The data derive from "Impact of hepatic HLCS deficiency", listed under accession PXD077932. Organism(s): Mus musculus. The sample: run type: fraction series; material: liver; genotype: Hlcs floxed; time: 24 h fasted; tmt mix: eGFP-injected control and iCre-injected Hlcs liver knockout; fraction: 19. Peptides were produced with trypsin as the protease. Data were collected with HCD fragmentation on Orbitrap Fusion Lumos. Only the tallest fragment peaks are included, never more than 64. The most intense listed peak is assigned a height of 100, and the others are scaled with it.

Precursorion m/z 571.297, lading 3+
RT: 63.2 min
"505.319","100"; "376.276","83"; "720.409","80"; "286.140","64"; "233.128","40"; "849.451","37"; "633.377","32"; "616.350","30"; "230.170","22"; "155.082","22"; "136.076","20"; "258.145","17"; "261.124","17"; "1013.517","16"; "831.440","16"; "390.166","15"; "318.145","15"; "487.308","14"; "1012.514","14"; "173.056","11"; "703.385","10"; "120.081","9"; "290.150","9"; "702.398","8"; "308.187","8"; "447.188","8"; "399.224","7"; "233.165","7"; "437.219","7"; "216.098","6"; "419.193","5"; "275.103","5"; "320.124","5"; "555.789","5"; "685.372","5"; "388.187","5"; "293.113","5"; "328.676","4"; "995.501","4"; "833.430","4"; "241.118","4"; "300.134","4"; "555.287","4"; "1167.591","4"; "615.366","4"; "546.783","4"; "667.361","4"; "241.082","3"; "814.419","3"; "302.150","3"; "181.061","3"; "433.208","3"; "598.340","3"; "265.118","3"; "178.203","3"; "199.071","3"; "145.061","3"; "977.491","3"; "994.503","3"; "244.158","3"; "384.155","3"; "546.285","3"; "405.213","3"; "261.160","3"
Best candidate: DGLLFGPYESQEK(tmt) - high
Calculated monoisotopic mass: 1710.8668 Da; Explained intensity: 88%; Backbone bonds with an ion: 10 of 12; Taxon: Mus musculus; Residues the ladder does not order: D1-G2, F5-G6
Assigned peaks: y1 = 376.276; y2 = 505.319; y3 = 633.377; y4 = 720.409; y5 = 849.451; y6 = 1012.514; y7 2+ = 555.287; b2 = 173.056; b3 = 286.140; b4 = 399.224; y2-H2O = 487.308; y2-H2O 2+ = 244.158; y3-H2O = 615.366; y3-NH3 = 616.350; y3-H2O 2+ = 308.187; y4-H2O = 702.398; y4-NH3 = 703.385; y5-H2O = 831.440; y6-H2O = 994.503; a2 = 145.061; a3 = 258.145; int. GP = 155.082; int. SQ = 216.098; int. PY-CO = 233.128; int. LF-CO = 233.165; int. PY = 261.124; int. LF = 261.160; int. YE-CO = 265.118; int. YE-H2O = 275.103; int. YE = 293.113; int. FGP = 302.150; int. GPY = 318.145; int. PYE = 390.166; int. GPYE = 447.188; imm F = 120.081; imm Y = 136.076; cleaved tag = 230.170; y7 2+ 13C = 555.789; y6 13C = 1013.517